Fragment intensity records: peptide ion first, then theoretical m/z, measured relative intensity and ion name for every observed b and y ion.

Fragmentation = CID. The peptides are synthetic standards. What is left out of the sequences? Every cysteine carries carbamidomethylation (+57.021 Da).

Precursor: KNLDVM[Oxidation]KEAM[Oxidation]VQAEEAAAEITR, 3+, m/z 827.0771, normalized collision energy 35
236.132 (rel. 11) (b4^2)
243.145 (rel. 13) (b2)
276.167 (rel. 59) (y2)
295.169 (rel. 5) (y5^2)
356.229 (rel. 43) (b3)
359.184 (rel. 38) (b6^2)
366.206 (rel. 19) (y7^2)
389.251 (rel. 88) (y3)
423.231 (rel. 23) (b7^2)
430.727 (rel. 20) (y8^2)
471.256 (rel. 99) (b4)
487.752 (rel. 73) (b8^2)
495.249 (rel. 43) (y9^2)
518.293 (rel. 142) (y4)
523.271 (rel. 18) (b9^2)
570.325 (rel. 180) (b5)
589.330 (rel. 360) (y5)
596.789 (rel. 84) (b10^2)
644.331 (rel. 83) (y12^2)
646.323 (rel. 160) (b11^2)
660.367 (rel. 384) (y6)
710.352 (rel. 210) (b12^2)
717.360 (rel. 206) (b6)
731.405 (rel. 533) (y7)
745.871 (rel. 288) (b13^2)
753.367 (rel. 182) (y14^2)
810.392 (rel. 424) (b14^2)
817.888 (rel. 1000) (y15^2)
845.455 (rel. 79) (b7)
860.447 (rel. 390) (y8)
874.913 (rel. 89) (b15^2)
881.936 (rel. 128) (y16^2)
910.432 (rel. 222) (b16^2)
945.950 (rel. 182) (b17^2)
955.453 (rel. 146) (y17^2)
974.498 (rel. 112) (b8)
981.469 (rel. 210) (b18^2)
989.490 (rel. 412) (y9)
1004.988 (rel. 259) (y18^2)
1045.535 (rel. 148) (b9)
1060.527 (rel. 413) (y10)
1062.501 (rel. 168) (y19^2)
1102.532 (rel. 126) (b20^2)
1119.043 (rel. 71) (y20^2)
1153.056 (rel. 138) (b21^2)
1176.064 (rel. 512) (y21^2)
1188.585 (rel. 175) (y11)
1192.570 (rel. 44) (b10)
1287.654 (rel. 53) (y12)
1291.638 (rel. 42) (b11)
1419.697 (rel. 13) (b12)
1434.689 (rel. 20) (y13)
1490.734 (rel. 7) (b13)
1505.726 (rel. 25) (y14)
1634.769 (rel. 5) (y15)
1762.864 (rel. 12) (y16)

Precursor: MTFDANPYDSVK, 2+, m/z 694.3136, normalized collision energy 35
233.095 (rel. 124) (b2)
246.181 (rel. 14) (y2)
333.213 (rel. 107) (y3)
380.164 (rel. 23) (b3)
447.222 (rel. 6) (y8^2)
448.240 (rel. 136) (y4)
495.191 (rel. 190) (b4)
566.228 (rel. 165) (b5)
578.269 (rel. 586) (y10^2)
611.304 (rel. 51) (y5)
628.793 (rel. 271) (y11^2)
680.271 (rel. 228) (b6)
708.356 (rel. 1000) (y6)
777.324 (rel. 9) (b7)
822.399 (rel. 810) (y7)
893.436 (rel. 368) (y8)
940.387 (rel. 34) (b8)
1008.463 (rel. 394) (y9)
1055.414 (rel. 97) (b9)
1142.446 (rel. 14) (b10)
1155.532 (rel. 609) (y10)
1241.514 (rel. 61) (b11)
1256.579 (rel. 84) (y11)

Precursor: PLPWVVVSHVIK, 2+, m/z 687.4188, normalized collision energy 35
211.144 (rel. 9) (b2)
260.197 (rel. 9) (y2)
308.197 (rel. 3) (b3)
359.265 (rel. 10) (y3)
391.250 (rel. 1) (y7^2)
494.276 (rel. 10) (b4)
496.324 (rel. 34) (y4)
508.290 (rel. 6) (b9^2)
533.824 (rel. 4) (y9^2)
557.824 (rel. 15) (b10^2)
582.350 (rel. 1000) (y10^2)
593.345 (rel. 38) (b5)
614.366 (rel. 7) (b11^2)
638.892 (rel. 38) (y11^2)
682.425 (rel. 11) (y6)
692.413 (rel. 4) (b6)
781.493 (rel. 69) (y7)
791.481 (rel. 16) (b7)
878.513 (rel. 26) (b8)
880.561 (rel. 64) (y8)
1015.572 (rel. 10) (b9)
1066.641 (rel. 20) (y9)
1114.641 (rel. 20) (b10)
1163.693 (rel. 99) (y10)
1227.725 (rel. 28) (b11)
1276.778 (rel. 1) (y11)

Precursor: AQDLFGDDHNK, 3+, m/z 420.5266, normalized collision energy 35
131.081 (rel. 1) (y2^2)
147.113 (rel. 2) (y1)
200.103 (rel. 89) (b2)
257.124 (rel. 30) (y4^2)
261.156 (rel. 14) (y2)
315.130 (rel. 25) (b3)
343.149 (rel. 26) (y6^2)
398.215 (rel. 7) (y3)
416.683 (rel. 1) (y7^2)
428.214 (rel. 5) (b4)
473.225 (rel. 85) (y8^2)
500.212 (rel. 16) (b9^2)
513.242 (rel. 9) (y4)
530.738 (rel. 1000) (y9^2)
557.233 (rel. 5) (b10^2)
575.282 (rel. 4) (b5)
594.768 (rel. 58) (y10^2)
628.269 (rel. 8) (y5)
632.304 (rel. 1) (b6)
685.290 (rel. 33) (y6)
747.331 (rel. 2) (b7)
832.358 (rel. 15) (y7)
862.358 (rel. 1) (b8)
945.442 (rel. 1) (y8)

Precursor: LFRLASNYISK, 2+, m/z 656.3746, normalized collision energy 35
234.145 (rel. 254) (y2)
261.160 (rel. 15) (b2)
301.195 (rel. 3) (b5^2)
347.229 (rel. 75) (y3)
356.187 (rel. 6) (y6^2)
417.261 (rel. 90) (b3)
448.248 (rel. 2) (y8^2)
483.264 (rel. 90) (b8^2)
510.292 (rel. 76) (y4)
526.298 (rel. 86) (y9^2)
530.345 (rel. 34) (b4)
539.806 (rel. 41) (b9^2)
583.322 (rel. 95) (b10^2)
599.833 (rel. 42) (y10^2)
601.382 (rel. 94) (b5)
624.335 (rel. 87) (y5)
688.414 (rel. 35) (b6)
711.367 (rel. 82) (y6)
782.404 (rel. 73) (y7)
802.457 (rel. 171) (b7)
895.488 (rel. 107) (y8)
965.520 (rel. 578) (b8)
1051.589 (rel. 83) (y9)
1078.604 (rel. 1000) (b9)
1165.636 (rel. 383) (b10)
1198.658 (rel. 2) (y10)

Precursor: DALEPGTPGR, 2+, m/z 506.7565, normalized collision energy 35
175.119 (rel. 4) (y1)
187.071 (rel. 34) (b2)
232.140 (rel. 1) (y2)
244.135 (rel. 9) (y5^2)
292.661 (rel. 40) (y6^2)
300.155 (rel. 156) (b3)
329.193 (rel. 105) (y3)
357.182 (rel. 31) (y7^2)
413.725 (rel. 64) (y8^2)
429.198 (rel. 704) (b4)
430.241 (rel. 138) (y4)
449.243 (rel. 4) (y9^2)
487.262 (rel. 14) (y5)
526.251 (rel. 6) (b5)
583.272 (rel. 7) (b6)
584.315 (rel. 1000) (y6)
684.320 (rel. 70) (b7)
713.358 (rel. 135) (y7)
781.373 (rel. 1) (b8)
826.442 (rel. 11) (y8)
838.394 (rel. 2) (b9)
897.479 (rel. 1) (y9)

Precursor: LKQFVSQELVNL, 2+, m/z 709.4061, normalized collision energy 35
242.186 (rel. 35) (b2)
246.145 (rel. 274) (y2)
345.213 (rel. 64) (y3)
370.245 (rel. 33) (b3)
458.297 (rel. 110) (y4)
480.761 (rel. 14) (b8^2)
517.313 (rel. 100) (b4)
537.303 (rel. 35) (b9^2)
587.340 (rel. 189) (y5)
616.382 (rel. 810) (b5)
643.859 (rel. 499) (b11^2)
652.864 (rel. 102) (y11^2)
703.414 (rel. 33) (b6)
802.430 (rel. 552) (y7)
831.472 (rel. 167) (b7)
901.499 (rel. 119) (y8)
960.515 (rel. 157) (b8)
1048.567 (rel. 34) (y9)
1073.599 (rel. 270) (b9)
1172.667 (rel. 1000) (b10)
1176.626 (rel. 107) (y10)
1286.710 (rel. 2) (b11)
1304.721 (rel. 9) (y11)